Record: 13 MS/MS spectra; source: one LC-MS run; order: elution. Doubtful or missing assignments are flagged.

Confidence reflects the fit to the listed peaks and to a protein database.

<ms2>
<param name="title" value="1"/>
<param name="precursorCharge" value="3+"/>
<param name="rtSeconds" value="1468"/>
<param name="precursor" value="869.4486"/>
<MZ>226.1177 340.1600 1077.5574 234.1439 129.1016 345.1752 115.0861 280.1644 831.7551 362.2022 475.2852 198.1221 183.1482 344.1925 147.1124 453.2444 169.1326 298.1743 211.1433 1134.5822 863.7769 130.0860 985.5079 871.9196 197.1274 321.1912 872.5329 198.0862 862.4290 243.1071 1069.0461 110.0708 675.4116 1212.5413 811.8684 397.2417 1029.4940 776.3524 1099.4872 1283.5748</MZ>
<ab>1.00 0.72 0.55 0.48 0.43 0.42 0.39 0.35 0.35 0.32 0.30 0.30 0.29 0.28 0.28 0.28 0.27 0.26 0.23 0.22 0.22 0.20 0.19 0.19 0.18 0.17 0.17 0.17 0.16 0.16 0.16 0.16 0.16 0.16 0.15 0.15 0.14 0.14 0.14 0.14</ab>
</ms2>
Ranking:
#1 IPQNPSPH[Carbamidomethyl]THQQQNAPVTVIQSK (prob. 20%)
#2 IPQNPSPHTH[Carbamidomethyl]QQQNAPVTVIQSK (prob. 15%)
What each peak is for the first candidate:
* 110.0708 = immonium H
* 129.1016 = y_1-H2O
* 130.0860 = y_1-NH3
* 147.1124 = y_1
* 169.1326 = int(PV-CO)
* 183.1482 = a_2
* 197.1274 = int(PV)
* 198.1221 = int(PQ-CO)
* 211.1433 = b_2
* 226.1177 = int(PQ)
* 234.1439 = y_2
* 243.1071 = int(QN)
* 280.1644 = int(PVT-H2O)
* 298.1743 = int(PVT)
* 321.1912 = b_3-H2O
* 340.1600 = int(PQN)
* 344.1925 = y_3-H2O
* 345.1752 = y_3-NH3
* 362.2022 = y_3
* 397.2417 = int(PVTV)
* 453.2444 = b_4
* 475.2852 = y_4
* 831.7551 = y_22+++
* 863.7769 = precursor-NH3+++
* 985.5079 = y_17++
* 1069.0461 = y_19-NH3++
* 1077.5574 = y_19++
* 1134.5822 = y_20++

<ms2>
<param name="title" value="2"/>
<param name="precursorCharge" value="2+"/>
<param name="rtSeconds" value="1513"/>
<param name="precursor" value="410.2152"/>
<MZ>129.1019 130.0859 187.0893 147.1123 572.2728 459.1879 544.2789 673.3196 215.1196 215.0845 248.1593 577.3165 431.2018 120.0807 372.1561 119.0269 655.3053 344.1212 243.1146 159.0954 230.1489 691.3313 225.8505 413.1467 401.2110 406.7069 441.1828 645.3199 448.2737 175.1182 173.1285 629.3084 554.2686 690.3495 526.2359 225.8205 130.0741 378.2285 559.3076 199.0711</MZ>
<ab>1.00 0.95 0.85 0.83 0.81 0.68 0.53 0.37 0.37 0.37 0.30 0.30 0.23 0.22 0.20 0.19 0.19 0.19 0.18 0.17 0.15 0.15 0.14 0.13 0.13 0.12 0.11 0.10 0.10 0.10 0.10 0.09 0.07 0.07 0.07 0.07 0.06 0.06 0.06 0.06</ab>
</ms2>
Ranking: no reliable match

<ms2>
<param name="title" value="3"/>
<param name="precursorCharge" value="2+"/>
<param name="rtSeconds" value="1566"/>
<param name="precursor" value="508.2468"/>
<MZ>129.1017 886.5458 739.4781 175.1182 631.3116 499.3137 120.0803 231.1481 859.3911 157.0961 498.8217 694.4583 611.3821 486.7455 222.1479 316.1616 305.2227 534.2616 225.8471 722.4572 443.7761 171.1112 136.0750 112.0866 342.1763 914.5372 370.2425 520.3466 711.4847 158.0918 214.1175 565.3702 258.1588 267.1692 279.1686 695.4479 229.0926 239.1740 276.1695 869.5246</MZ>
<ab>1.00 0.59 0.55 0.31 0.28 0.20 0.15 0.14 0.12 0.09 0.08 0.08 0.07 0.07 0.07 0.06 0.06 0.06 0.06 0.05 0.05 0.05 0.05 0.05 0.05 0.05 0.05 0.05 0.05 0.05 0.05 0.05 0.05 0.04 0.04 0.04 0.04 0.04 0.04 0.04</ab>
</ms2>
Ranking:
#1 [Carbamyl]-LGGNPGTNSR (prob. 85%)
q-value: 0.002
What each peak is:
* 112.0866 = immonium R-NH3
* 129.1017 = a_1
* 157.0961 = b_1
* 158.0918 = y_1-NH3
* 175.1182 = y_1
* 214.1175 = b_2
* 229.0926 = int(GGN)
* 316.1616 = y_6++
* 534.2616 = y_5
* 631.3116 = y_6
* 859.3911 = y_9

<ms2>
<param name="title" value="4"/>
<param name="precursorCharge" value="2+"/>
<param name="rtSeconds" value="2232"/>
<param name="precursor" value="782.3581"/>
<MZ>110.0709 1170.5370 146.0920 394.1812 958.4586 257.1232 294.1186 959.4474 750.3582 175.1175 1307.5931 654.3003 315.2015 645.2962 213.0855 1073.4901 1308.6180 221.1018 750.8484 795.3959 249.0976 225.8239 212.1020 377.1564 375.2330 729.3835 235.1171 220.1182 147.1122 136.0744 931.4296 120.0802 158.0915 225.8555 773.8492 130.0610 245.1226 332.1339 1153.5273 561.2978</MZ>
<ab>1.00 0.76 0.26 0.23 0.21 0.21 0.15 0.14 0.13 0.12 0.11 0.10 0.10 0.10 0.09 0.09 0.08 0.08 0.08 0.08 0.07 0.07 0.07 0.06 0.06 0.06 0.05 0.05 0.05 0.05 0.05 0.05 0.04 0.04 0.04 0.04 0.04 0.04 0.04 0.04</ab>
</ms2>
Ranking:
#1 [Carbamidomethyl]-AQHPDYSFGELSR (prob. 70%)
What each peak is:
* 110.0709 = immonium H
* 120.0802 = immonium F
* 136.0744 = immonium Y
* 158.0915 = y_1-NH3
* 175.1175 = y_1
* 213.0855 = int(PD)
* 235.1171 = int(HP)
* 245.1226 = y_2-NH3
* 257.1232 = b_2
* 375.2330 = y_3
* 377.1564 = b_3-NH3
* 394.1812 = b_3
* 561.2978 = y_5
* 645.2962 = y_11-H2O++
* 654.3003 = y_11++
* 773.8492 = precursor-NH3++
* 795.3959 = y_7
* 958.4586 = y_8
* 1073.4901 = y_9
* 1170.5370 = y_10
* 1307.5931 = y_11

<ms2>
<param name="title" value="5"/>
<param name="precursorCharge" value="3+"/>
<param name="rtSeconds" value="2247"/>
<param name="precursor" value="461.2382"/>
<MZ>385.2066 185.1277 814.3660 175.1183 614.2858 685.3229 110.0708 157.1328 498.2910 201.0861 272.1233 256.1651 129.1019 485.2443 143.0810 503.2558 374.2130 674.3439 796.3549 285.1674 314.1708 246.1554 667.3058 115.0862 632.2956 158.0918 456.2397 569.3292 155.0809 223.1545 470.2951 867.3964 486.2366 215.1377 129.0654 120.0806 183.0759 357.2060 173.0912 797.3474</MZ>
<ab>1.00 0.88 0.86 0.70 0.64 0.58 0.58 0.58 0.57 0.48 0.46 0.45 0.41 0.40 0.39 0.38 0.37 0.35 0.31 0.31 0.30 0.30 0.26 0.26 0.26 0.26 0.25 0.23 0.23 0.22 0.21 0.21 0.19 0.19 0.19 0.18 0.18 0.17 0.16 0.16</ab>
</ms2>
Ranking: none found

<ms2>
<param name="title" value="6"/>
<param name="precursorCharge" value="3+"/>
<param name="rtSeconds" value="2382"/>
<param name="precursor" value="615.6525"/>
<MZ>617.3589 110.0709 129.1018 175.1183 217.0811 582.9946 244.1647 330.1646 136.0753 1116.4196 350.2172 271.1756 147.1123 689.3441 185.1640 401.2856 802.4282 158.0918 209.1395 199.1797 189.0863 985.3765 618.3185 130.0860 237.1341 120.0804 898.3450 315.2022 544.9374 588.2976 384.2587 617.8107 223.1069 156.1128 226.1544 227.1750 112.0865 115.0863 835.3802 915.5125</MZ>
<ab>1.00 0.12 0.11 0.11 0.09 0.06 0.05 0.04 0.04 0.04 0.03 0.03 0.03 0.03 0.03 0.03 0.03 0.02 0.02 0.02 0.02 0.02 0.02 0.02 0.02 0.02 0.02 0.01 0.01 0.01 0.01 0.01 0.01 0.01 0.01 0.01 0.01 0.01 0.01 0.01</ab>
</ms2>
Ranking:
#1 VIHVES[Phospho]GKILTGTDAPK (prob. 90%)
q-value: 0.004
What each peak is:
* 110.0709 = immonium H
* 129.1018 = y_1-H2O
* 130.0860 = y_1-NH3
* 147.1123 = y_1
* 185.1640 = a_2
* 226.1544 = y_2-H2O
* 244.1647 = y_2
* 315.2022 = y_3
* 350.2172 = b_3
* 544.9374 = y_15+++
* 582.9946 = precursor-H3PO4+++
* 588.2976 = y_6
* 689.3441 = y_7
* 802.4282 = y_8
* 915.5125 = y_9

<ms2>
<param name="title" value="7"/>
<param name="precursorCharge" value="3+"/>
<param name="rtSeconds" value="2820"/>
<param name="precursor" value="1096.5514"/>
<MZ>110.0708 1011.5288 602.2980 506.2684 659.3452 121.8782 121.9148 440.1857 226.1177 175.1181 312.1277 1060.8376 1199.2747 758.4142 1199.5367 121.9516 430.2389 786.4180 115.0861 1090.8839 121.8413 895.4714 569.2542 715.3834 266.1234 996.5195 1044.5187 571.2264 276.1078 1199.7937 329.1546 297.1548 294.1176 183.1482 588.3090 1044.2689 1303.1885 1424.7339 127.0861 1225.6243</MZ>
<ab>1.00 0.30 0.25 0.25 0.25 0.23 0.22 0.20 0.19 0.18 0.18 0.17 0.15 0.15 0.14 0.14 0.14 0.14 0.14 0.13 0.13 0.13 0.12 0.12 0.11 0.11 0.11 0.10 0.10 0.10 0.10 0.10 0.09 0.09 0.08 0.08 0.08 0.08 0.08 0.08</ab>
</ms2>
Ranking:
#1 SSHQMLSEIRPQAIEQVQTQTHVASAPASR (prob. 90%)
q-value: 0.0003
What each peak is:
* 110.0708 = immonium H
* 175.1181 = y_1
* 226.1177 = int(PQ)
* 266.1234 = int(HQ)
* 294.1176 = b_3-H2O
* 297.1548 = int(PQA)
* 312.1277 = b_3
* 430.2389 = y_4
* 440.1857 = b_4
* 571.2264 = b_5
* 588.3090 = y_6
* 659.3452 = y_7
* 758.4142 = y_8
* 895.4714 = y_9
* 996.5195 = y_10
* 1090.8839 = precursor-NH3+++
* 1225.6243 = y_12
* 1424.7339 = y_26++

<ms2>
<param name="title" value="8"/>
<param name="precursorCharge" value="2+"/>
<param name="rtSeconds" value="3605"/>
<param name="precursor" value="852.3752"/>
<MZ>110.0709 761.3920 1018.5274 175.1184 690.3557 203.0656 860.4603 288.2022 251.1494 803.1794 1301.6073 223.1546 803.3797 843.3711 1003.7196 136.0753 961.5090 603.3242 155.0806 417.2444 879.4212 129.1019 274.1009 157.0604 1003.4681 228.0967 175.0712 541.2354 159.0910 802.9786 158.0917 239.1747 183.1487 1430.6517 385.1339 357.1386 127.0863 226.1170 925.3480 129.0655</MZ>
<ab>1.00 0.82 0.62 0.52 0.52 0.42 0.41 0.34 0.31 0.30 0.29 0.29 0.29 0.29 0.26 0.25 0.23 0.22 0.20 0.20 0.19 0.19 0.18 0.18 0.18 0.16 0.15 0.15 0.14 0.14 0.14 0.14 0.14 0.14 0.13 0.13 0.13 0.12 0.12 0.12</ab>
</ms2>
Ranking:
#1 SDAED[Dehydrated]GEGTVASWELR (prob. 60%)
#2 SDAEDGE[Dehydrated]GTVASWELR (prob. 25%)
What each peak is for the first candidate:
* 158.0917 = y_1-NH3
* 159.0910 = immonium W
* 175.0712 = a_2
* 175.1184 = y_1
* 203.0656 = b_2
* 274.1009 = b_3
* 288.2022 = y_2
* 385.1339 = b_4-H2O
* 417.2444 = y_3
* 603.3242 = y_4
* 690.3557 = y_5
* 761.3920 = y_6
* 843.3711 = precursor-H2O++
* 860.4603 = y_7
* 925.3480 = b_10-H2O
* 961.5090 = y_8
* 1018.5274 = y_9
* 1301.6073 = y_12
* 1430.6517 = y_13

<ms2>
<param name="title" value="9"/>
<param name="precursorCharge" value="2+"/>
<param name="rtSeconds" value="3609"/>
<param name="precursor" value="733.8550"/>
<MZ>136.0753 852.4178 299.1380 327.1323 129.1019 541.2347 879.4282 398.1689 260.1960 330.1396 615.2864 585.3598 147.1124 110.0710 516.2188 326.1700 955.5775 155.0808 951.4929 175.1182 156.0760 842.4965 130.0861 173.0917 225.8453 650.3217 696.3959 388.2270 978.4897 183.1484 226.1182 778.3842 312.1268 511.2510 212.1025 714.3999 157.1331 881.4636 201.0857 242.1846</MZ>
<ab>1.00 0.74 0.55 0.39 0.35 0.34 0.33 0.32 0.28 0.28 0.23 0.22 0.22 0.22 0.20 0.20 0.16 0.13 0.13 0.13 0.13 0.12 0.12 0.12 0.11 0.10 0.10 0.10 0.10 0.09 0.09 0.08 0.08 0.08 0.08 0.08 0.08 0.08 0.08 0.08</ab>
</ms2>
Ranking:
#1 NSQWVPTLPNSSH (prob. 60%)
What each peak is:
* 110.0710 = immonium H
* 156.0760 = y_1
* 312.1268 = b_3-H2O
* 330.1396 = b_3
* 516.2188 = b_4
* 541.2347 = y_5
* 615.2864 = b_5
* 852.4178 = y_8
* 951.4929 = y_9

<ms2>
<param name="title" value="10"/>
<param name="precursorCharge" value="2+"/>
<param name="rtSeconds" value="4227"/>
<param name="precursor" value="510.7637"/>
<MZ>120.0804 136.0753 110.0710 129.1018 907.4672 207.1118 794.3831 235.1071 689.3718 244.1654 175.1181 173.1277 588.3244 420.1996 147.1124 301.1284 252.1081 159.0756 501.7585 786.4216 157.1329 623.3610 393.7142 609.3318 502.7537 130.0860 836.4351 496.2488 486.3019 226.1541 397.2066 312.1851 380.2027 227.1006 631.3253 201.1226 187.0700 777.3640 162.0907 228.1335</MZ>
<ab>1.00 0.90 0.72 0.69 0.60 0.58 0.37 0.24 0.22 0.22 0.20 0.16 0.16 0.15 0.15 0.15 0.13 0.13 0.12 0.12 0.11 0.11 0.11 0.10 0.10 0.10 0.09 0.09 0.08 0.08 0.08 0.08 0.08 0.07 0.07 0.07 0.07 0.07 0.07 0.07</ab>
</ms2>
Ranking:
#1 SFYHNKPK (prob. 99%)
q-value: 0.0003
What each peak is:
* 110.0710 = immonium H
* 120.0804 = immonium F
* 129.1018 = y_1-H2O
* 130.0860 = y_1-NH3
* 136.0753 = immonium Y
* 147.1124 = y_1
* 207.1118 = a_2
* 226.1541 = y_2-H2O
* 235.1071 = b_2
* 244.1654 = y_2
* 252.1081 = int(HN)
* 301.1284 = int(YH)
* 312.1851 = y_5++
* 380.2027 = int(HNK)
* 393.7142 = y_6++
* 486.3019 = y_4
* 501.7585 = precursor-H2O++
* 623.3610 = y_5
* 777.3640 = b_6
* 786.4216 = y_6

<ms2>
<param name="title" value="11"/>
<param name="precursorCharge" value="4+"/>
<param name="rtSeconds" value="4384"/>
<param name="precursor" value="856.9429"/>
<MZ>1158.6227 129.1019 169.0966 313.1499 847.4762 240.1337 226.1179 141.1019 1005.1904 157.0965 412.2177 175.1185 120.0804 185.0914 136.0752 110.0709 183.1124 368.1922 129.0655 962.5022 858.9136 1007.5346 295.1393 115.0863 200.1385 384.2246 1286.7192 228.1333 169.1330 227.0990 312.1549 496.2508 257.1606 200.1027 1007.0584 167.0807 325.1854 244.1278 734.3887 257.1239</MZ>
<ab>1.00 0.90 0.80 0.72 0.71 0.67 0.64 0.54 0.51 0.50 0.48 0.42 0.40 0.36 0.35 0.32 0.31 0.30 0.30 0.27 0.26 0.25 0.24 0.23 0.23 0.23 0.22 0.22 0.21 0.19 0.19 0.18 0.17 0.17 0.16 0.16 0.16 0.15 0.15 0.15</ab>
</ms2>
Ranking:
#1 SPQVPAAQQMLN[Deamidated]FPEKNKEKPVDLQNFGLR (prob. 35%)
#2 SPQVPAAQQMLNFPEKN[Deamidated]KEKPVDLQNFGLR (prob. 30%)
#3 SPQVPAAQ[Deamidated]QMLNFPEKNKEKPVDLQNFGLR (prob. 5%)
#4 SPQVPAAQQ[Deamidated]MLNFPEKNKEKPVDLQNFGLR (prob. 5%)
What each peak is for the first candidate:
* 120.0804 = immonium F
* 141.1019 = int(PA-CO)
* 157.0965 = a_2
* 167.0807 = b_2-H2O
* 169.0966 = int(PA)
* 175.1185 = y_1
* 185.0914 = b_2
* 200.1027 = int(AQ)
* 200.1385 = int(QV-CO)
* 226.1179 = int(PQ)
* 228.1333 = int(QV)
* 240.1337 = int(PAA)
* 257.1239 = int(QQ)
* 295.1393 = b_3-H2O
* 312.1549 = int(PVD)
* 313.1499 = b_3
* 325.1854 = int(PQV)
* 368.1922 = int(PAAQ)
* 384.2246 = a_4
* 412.2177 = b_4
* 496.2508 = int(PAAQQ)
* 734.3887 = y_6
* 847.4762 = y_7
* 962.5022 = y_8
* 1005.1904 = y_26+++
* 1158.6227 = y_10
* 1286.7192 = y_11

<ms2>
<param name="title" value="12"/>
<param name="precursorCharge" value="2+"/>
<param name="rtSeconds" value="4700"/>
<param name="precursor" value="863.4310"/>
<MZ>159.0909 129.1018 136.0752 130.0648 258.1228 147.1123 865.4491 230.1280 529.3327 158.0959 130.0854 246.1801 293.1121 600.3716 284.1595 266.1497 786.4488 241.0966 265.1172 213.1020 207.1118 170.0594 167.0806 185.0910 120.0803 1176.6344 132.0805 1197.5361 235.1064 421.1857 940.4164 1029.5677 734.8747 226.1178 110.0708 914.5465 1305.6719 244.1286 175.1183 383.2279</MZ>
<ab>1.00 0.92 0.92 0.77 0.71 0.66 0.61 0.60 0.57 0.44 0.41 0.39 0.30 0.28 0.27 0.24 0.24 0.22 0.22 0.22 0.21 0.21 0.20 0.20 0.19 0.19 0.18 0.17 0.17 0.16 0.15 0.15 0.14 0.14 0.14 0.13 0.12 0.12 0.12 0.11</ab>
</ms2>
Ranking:
#1 WAYEFDKWAPSVVK (prob. 99%)
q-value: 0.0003
What each peak is:
* 120.0803 = immonium F
* 129.1018 = y_1-H2O
* 130.0854 = y_1-NH3
* 136.0752 = immonium Y
* 147.1123 = y_1
* 159.0909 = immonium W
* 167.0806 = int(PS-H2O)
* 185.0910 = int(PS)
* 207.1118 = int(AY-CO)
* 230.1280 = a_2
* 235.1064 = int(AY)
* 244.1286 = int(DK)
* 246.1801 = y_2
* 258.1228 = b_2
* 265.1172 = int(YE-CO)
* 266.1497 = int(PSV-H2O)
* 284.1595 = int(PSV)
* 293.1121 = int(YE)
* 383.2279 = int(PSVV)
* 421.1857 = b_3
* 529.3327 = y_5
* 600.3716 = y_6
* 734.8747 = y_12++
* 786.4488 = y_7
* 914.5465 = y_8
* 940.4164 = b_7
* 1029.5677 = y_9
* 1176.6344 = y_10
* 1197.5361 = b_9
* 1305.6719 = y_11

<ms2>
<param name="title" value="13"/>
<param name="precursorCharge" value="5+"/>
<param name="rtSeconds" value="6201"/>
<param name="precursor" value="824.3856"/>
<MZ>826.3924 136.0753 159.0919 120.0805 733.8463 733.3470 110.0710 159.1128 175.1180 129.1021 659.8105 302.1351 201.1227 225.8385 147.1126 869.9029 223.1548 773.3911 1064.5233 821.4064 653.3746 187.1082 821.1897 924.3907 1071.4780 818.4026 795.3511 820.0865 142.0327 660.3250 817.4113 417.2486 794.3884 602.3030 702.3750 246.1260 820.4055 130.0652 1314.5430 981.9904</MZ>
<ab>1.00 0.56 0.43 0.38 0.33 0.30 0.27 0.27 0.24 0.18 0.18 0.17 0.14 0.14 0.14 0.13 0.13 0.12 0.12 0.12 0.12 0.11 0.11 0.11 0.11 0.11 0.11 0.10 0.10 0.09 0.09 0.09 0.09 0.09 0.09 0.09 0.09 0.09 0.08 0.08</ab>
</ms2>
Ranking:
#1 SVDLGEDN[Ammonia-loss]VTEQTNHIIIPSYASWFDYNC[Carbamidomethyl]IHVIER (prob. 15%)
#2 SVDLGEDNVTEQTN[Ammonia-loss]HIIIPSYASWFDYNC[Carbamidomethyl]IHVIER (prob. 15%)
#3 SVDLGEDNVTEQ[Ammonia-loss]TNHIIIPSYASWFDYNC[Carbamidomethyl]IHVIER (prob. 5%)
What each peak is for the first candidate:
* 110.0710 = immonium H
* 120.0805 = immonium F
* 136.0753 = immonium Y
* 159.0919 = immonium W
* 159.1128 = a_2
* 175.1180 = y_1
* 187.1082 = b_2
* 201.1227 = int(VT)
* 302.1351 = b_3
* 417.2486 = y_3
* 602.3030 = y_9++
* 653.3746 = y_5
* 659.8105 = y_10++
* 733.3470 = y_11++
* 733.8463 = y_11++ 13C
* 826.3924 = y_12++
* 869.9029 = y_13++
* 1064.5233 = b_20-H2O++

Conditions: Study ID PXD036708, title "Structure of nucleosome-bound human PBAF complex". Source species: Homo sapiens. Sample details: strain: Expi293F; material: purified recombinant PBAF complex bound to acetylated nucleosome; treatment: DSS cross-linking with ADP-BeF3. Digestion enzyme: trypsin. Which instrument and fragmentation? Q Exactive and HCD.